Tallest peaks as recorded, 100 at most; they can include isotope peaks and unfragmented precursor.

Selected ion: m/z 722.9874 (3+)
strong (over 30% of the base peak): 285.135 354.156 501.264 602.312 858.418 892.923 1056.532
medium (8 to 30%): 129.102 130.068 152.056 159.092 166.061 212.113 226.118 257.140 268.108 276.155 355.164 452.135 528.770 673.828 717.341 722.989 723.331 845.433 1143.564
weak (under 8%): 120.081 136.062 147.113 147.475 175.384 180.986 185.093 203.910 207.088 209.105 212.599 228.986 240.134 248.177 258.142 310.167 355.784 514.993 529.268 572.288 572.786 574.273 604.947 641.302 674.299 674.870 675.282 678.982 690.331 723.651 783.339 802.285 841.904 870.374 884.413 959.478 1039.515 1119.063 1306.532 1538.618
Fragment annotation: y1 +K 147.113; y2 +E 276.155; y4 +PQ 501.264; y5 +T 602.312; y6 +D 717.341; y7 +K 845.433; y8 +N 959.478; y9 +P 1056.532; y9(2+) 528.770; y10 +S 1143.564; y10(2+) 572.288; y15(2+) 858.418; b2 +FH 285.135; b3 +S(ph) 452.135; y1-H2O 129.102; y2-H2O 258.142; y2-NH3(2+) 130.068; y9-NH3 1039.515; y16-H3PO4(2+) 892.923; b3-H3PO4 354.156; a2 257.140; precursor-H3PO4(3+) 690.331; precursor(3+) 722.989; int PS 185.093; int PQ 226.118; int PQE 355.164; imm. F 120.081; imm. W 159.092; y9(2+) isotope 529.268; y10(2+) isotope 572.786
Call: FHS(ph)PSTTWSPNKDTPQEK, 0.99
Precursor error: -0.7 ppm
Explained intensity: 73%
Bonds covered: 11 of 17
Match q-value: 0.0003
Species: Homo sapiens

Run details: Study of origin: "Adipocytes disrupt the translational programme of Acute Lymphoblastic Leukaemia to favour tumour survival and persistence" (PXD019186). Source organism: Homo sapiens. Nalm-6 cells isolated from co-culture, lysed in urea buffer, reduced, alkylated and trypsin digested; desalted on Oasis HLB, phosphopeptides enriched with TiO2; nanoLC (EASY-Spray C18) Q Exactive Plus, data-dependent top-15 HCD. Sample conditions: strain: Nalm-6; material: leukaemia cells isolated from co-culture; health: acute lymphoblastic leukaemia; medium: RPMI 1640 with 10% FBS; extract: phosphopeptides (TiO2 enrichment). Proteolytic enzyme: trypsin.